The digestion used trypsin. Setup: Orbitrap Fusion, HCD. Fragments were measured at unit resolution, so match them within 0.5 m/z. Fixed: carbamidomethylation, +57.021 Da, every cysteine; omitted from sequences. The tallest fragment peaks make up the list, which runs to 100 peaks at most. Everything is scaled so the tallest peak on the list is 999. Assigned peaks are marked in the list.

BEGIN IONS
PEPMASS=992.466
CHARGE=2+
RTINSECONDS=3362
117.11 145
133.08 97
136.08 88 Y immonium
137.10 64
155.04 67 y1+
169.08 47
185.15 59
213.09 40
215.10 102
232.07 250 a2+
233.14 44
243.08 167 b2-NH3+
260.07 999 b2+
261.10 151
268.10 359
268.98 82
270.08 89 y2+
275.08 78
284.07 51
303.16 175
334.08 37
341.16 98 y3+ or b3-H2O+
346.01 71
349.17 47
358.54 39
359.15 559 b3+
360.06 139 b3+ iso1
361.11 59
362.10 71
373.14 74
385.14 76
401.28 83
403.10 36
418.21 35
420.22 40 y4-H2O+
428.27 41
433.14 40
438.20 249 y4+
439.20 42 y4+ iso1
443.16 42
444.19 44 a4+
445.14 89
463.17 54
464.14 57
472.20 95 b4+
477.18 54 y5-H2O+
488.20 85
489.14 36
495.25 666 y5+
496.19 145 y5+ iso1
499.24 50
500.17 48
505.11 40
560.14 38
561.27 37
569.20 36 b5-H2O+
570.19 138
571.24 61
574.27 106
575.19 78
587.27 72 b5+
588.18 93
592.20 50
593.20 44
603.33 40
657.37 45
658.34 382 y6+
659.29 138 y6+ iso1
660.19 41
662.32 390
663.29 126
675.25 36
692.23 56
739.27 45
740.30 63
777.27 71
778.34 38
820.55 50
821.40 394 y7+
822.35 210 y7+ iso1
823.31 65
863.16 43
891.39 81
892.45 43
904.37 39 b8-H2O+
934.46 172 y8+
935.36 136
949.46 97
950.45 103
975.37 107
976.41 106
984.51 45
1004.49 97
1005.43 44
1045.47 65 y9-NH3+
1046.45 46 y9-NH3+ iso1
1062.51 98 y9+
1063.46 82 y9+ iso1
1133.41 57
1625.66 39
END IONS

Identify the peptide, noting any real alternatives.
{"VCVLDDGYQIYYGPADK[Label:13C(6)15N(2)]": "confident"}

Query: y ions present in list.
y1, y2, y4, y5, y6, y7, y8 and y9.

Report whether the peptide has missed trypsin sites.
Missed cleavages: none.

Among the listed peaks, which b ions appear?
b2, b3, b4 and b5.